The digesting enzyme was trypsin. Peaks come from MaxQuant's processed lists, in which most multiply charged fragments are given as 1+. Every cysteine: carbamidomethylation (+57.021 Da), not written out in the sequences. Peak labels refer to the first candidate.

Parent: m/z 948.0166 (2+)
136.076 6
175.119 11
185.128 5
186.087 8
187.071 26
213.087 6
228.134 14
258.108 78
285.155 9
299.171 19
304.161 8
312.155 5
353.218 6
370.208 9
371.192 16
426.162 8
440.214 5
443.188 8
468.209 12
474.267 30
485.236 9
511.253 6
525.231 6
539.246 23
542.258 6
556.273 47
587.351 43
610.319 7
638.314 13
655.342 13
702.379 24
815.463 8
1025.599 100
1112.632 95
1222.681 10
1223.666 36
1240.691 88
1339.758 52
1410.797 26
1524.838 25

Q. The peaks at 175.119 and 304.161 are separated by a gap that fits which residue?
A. A difference of 129.042 is observed; it matches glutamate (E), residue mass 129.043.

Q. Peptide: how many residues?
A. The peptide is 18 residues long.

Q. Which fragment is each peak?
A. y1 175.119, y2 304.161, y4 474.267, y5 587.351, y6 702.379, y7 815.463, y9 1025.599, y10 1112.632, y11 1240.691, y12 1339.758, y13 1410.797, y14 1524.838, b2 187.071, b3 258.108, b4 371.192, b5 485.236, b6 556.273, b7 655.342, y11-H2O 1222.681, y11-NH3 1223.666, b5-NH3 468.209, b6-NH3 539.246, b7-NH3 638.314, int(AL) 185.128, int(NA) 186.087, int(LN) 228.134, int(NAV) 285.155, int(ALN) 299.171, int(AALN) 370.208

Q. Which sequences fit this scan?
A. DAALNAVQSPLLDIGIER (prob. 99%)

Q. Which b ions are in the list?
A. b2, b3, b4, b5, b6 and b7.

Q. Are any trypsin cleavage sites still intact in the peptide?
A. None present.

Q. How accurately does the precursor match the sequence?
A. Against the calculated m/z of 948.0153, the error is +1.4 ppm.

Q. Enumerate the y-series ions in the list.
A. y1, y2, y4, y5, y6, y7, y9, y10, y11, y12, y13 and y14.